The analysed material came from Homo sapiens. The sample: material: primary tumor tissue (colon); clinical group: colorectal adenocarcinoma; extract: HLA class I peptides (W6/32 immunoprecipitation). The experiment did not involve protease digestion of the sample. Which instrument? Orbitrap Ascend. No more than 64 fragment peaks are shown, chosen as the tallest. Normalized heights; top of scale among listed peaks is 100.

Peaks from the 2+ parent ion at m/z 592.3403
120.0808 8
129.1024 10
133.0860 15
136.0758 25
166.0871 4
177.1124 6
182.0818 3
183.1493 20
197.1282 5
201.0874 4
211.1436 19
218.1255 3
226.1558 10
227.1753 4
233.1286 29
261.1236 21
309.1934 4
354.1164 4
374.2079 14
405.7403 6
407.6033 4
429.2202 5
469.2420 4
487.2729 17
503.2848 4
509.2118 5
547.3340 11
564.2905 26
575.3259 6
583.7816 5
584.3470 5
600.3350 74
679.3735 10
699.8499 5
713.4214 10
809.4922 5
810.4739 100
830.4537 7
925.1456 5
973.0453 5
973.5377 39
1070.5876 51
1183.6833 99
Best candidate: IPYPLPKQDL
Certainty: secure
Other contenders: none
Monoisotopic mass: 1182.6649 Da; Error: +1.0 ppm; Backbone bonds with an ion: 7 of 9; Species: Homo sapiens; Observed mass: 1182.666 Da
Marked peaks: 810.4739 -> y7, 600.3350 -> y5, 1070.5876 -> y9, 973.5377 -> y8, 233.1286 -> PY-CO internal, 136.0758 -> Y immonium, 261.1236 -> PY internal, 183.1493 -> a2, 211.1436 -> b2, 487.2729 -> y8++, 374.2079 -> b3, 226.1558 -> PK internal, 713.4214 -> y6, 405.7403 -> y7++, 809.4922 -> b7, 584.3470 -> b5, 503.2848 -> y4, 469.2420 -> PKQD internal